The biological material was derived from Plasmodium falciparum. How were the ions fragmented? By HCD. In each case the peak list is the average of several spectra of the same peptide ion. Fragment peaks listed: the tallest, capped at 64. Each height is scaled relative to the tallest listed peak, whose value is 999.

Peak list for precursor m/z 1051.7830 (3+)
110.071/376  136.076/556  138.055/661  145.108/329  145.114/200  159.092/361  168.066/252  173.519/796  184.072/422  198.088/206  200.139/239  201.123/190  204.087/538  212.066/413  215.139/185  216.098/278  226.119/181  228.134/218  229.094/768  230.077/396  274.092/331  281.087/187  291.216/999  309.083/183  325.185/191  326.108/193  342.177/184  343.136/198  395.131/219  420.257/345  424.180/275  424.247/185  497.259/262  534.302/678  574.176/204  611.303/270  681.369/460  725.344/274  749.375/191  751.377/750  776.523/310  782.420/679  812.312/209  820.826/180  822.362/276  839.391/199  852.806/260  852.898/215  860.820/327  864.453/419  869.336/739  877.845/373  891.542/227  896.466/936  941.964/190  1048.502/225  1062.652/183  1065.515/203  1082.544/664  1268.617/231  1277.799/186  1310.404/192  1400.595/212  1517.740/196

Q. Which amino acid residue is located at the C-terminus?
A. K = lysine.

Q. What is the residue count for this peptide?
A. The peptide has 23 residues.

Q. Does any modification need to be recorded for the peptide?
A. Yes. Present: an iTRAQ 4-plex tag on the N-terminus and an iTRAQ 4-plex tag on K23.

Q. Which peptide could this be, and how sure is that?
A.
* (itraq4)-THNNNNNNDDDNNNMWWNTFNEK(itraq4)	99%

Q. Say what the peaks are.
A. [(291.216, "y1+"), (420.257, "y2+"), (534.302, "y3+"), (681.369, "y4+"), (782.420, "y5+"), (896.466, "y6+"), (1082.544, "y7+"), (1268.617, "y8+"), (497.259, "b3+"), (611.303, "b4+"), (725.344, "b5+"), (839.391, "b6+"), (820.826, "b13++"), (877.845, "b14++"), (1065.515, "y7-NH3+"), (822.362, "b6-NH3+"), (812.312, "b13-NH3++"), (869.336, "b14-NH3++"), (343.136, "internal NNN"), (110.071, "imm. H"), (159.092, "imm. W"), (145.108, "tag ion")]

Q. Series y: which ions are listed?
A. y1, y2, y3, y4, y5, y6, y7 and y8.

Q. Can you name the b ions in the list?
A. b3, b4, b5, b6, b13 and b14.

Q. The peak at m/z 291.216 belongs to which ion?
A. m/z 291.216 represents y1+, namely the last residue (K), charge 1+.